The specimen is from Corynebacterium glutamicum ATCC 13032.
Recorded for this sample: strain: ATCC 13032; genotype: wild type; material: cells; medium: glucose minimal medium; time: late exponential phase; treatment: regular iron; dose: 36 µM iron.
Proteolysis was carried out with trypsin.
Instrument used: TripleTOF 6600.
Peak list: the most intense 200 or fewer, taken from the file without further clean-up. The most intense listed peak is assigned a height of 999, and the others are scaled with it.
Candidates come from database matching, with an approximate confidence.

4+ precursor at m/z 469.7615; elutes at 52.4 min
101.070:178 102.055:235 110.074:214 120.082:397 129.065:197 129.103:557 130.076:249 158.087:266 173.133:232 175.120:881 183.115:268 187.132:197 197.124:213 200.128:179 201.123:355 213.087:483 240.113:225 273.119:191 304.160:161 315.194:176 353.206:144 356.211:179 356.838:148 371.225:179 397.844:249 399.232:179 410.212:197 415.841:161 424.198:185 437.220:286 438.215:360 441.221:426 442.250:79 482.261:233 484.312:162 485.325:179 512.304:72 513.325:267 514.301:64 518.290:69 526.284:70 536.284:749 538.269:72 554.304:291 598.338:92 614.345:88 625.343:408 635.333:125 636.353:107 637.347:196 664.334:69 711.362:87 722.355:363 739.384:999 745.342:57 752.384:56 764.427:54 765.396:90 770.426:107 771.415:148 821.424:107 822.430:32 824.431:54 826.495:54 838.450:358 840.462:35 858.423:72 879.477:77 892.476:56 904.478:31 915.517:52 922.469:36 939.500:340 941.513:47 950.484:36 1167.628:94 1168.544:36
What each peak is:
y1 +R	175.120
y2 +E	304.160
y3 +H	441.221
y4 +L	554.304
y5 +A	625.343
y6 +N	739.384
y7 +V	838.450
y8 +T	939.500
y10 +DI	1167.628
b3 +LKE	371.225
b4 +L	484.312
y3-NH3	424.198
y6-NH3	722.355
y7-NH3	821.424
y8-NH3	922.469
y9-NH3²⁺	518.290
int PDITV	526.284
immonium Q	101.070
immonium E	102.055
immonium H	110.074
y7-NH3 isotope	822.430
Ranked matches:
1. LKELQPDITVNALHER	99%
Mods: none | Mass error: -2.4 ppm | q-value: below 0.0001 | Source protein: Dinucleotide-utilizing enzymes involved in molybdopterin and thiamine biosynthesis family 2 (Cgl2042, Q8NNY5) | Location: 114-129 | Observed mass: 1875.017 Da | Order taken from the database: L1-E3, Q5-P6, D7-I8